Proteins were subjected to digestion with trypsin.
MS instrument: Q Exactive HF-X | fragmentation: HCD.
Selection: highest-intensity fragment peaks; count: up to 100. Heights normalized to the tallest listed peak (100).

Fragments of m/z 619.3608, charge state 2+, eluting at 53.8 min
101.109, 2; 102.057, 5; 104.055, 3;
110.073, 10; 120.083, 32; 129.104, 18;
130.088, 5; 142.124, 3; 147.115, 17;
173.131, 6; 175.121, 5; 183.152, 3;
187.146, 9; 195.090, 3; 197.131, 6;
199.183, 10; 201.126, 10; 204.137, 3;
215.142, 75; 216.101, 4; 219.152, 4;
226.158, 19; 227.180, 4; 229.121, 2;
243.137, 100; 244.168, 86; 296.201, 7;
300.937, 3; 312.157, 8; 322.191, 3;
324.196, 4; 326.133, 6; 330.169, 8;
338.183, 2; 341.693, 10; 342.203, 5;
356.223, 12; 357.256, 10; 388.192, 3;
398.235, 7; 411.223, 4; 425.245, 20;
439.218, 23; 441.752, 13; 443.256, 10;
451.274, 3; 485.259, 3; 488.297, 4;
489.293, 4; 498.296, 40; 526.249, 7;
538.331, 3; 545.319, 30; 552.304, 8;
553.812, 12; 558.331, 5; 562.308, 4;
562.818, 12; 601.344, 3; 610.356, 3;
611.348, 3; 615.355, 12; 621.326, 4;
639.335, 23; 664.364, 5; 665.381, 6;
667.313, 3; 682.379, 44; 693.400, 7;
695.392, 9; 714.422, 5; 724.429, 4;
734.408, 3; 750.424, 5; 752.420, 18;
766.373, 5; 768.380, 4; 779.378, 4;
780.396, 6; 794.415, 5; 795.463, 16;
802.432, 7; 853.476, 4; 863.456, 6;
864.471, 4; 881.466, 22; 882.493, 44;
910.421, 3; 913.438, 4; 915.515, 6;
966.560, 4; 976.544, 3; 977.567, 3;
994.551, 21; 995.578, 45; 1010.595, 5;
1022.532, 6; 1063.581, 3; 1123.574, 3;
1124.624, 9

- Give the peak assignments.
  [(147.115, "y1+ +K"), (244.168, "y2+ +P"), (357.256, "y3+ +L"), (488.297, "y4+ +M"), (545.319, "y5+ +G"), (682.379, "y6+ +H"), (341.693, "y6++"), (795.463, "y7+ +I"), (398.235, "y7++"), (882.493, "y8+ +S"), (441.752, "y8++"), (995.578, "y9+ +L"), (498.296, "y9++"), (1124.624, "y10+ +E"), (562.818, "y10++"), (243.137, "b2+ +LE"), (356.223, "b3+ +L"), (443.256, "b4+ +S"), (693.400, "b6+ +IH"), (750.424, "b7+ +G"), (881.466, "b8+ +M"), (994.551, "b9+ +L"), (129.104, "y1-H2O+"), (130.088, "y1-NH3+"), (226.158, "y2-H2O+"), (977.567, "y9-H2O+"), (489.293, "y9-H2O++"), (553.812, "y10-H2O++"), (425.245, "b4-H2O+"), (538.331, "b5-H2O+"), (863.456, "b8-H2O+"), (976.544, "b9-H2O+"), (215.142, "a2+"), (853.476, "a8+"), (966.560, "a9+"), (610.356, "prec-H2O++"), (173.131, "internal-LS-CO"), (195.090, "internal-HG"), (201.126, "internal-LS"), (312.157, "internal-ELS-H2O"), (326.133, "internal-HGM"), (330.169, "internal-ELS"), (439.218, "internal-IHGM"), (451.274, "internal-LSIH"), (101.109, "immonium K"), (102.057, "immonium E"), (104.055, "immonium M"), (110.073, "immonium H")]

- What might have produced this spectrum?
  LELSIHGMLPK (prob. 99%)

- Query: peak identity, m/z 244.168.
  The signal at m/z 244.168 is annotated y2+: the last 2 residues (PK), charge 1+.

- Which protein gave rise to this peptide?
  Large ribosomal subunit protein uL13 (rplM, A0AB35G044, Leuconostoc gelidum), residues 102 to 112 (not unique: other genes encoding it, 1).

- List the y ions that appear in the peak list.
  y1, y2, y3, y4, y5, y6, y7, y8, y9 and y10.